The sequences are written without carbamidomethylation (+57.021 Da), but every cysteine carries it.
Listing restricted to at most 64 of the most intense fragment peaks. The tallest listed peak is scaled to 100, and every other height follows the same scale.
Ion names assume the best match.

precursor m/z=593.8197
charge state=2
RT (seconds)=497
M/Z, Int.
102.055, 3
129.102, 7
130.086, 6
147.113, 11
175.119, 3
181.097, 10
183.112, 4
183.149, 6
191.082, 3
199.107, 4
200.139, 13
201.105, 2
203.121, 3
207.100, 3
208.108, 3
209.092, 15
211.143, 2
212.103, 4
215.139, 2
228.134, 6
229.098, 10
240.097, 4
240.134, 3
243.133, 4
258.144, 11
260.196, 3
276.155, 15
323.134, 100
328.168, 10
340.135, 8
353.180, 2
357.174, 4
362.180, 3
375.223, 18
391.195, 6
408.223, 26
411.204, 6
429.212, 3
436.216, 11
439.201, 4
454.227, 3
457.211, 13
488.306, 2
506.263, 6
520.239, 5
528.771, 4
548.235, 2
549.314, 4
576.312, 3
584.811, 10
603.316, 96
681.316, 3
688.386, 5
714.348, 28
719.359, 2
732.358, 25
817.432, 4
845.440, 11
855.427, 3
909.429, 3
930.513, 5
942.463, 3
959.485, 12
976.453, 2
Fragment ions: 147.113 [y1]; 260.196 [y2]; 488.306 [y4]; 688.386 [y6]; 817.432 [y7]; 930.513 [y8]; 129.102 [y1-H2O]; 130.086 [y1-NH3]; 240.097 [b2-NH3]; 353.180 [b3-NH3]; 681.316 [b6-H2O]; 909.429 [b8-H2O]; 584.811 [parent-H2O++]; 102.055 [Imm-E]
Candidate peptides:
1. QQLEAEVELK, probability 90%
Elemental formula: C51H87N13O19; Monoisotopic mass: 1185.6241 Da; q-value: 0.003; Order not shown by the fragments: A5-E6, V7-E8

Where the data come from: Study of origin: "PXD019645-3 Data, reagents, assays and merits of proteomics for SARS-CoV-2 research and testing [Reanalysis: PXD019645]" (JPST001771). Recorded for this sample: material: cells. Protease for the digest: trypsin. Instrument | Orbitrap Fusion Lumos.